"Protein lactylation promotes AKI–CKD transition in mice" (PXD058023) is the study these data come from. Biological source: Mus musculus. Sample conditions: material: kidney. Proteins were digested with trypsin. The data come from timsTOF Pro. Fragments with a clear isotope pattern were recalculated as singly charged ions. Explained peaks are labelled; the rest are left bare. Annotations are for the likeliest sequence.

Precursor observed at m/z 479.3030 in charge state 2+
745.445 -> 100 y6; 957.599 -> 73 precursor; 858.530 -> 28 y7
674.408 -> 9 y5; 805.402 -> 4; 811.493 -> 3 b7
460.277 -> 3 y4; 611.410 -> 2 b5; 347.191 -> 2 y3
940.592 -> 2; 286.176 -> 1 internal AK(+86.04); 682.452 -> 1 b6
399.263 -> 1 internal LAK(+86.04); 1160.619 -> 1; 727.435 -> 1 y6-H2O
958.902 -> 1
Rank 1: VLAK(+86.04)LAEK
Conf.: highly likely
Other possibilities: -
Molecular formula: C44H80N10O13; Calculated mass: 956.5906 Da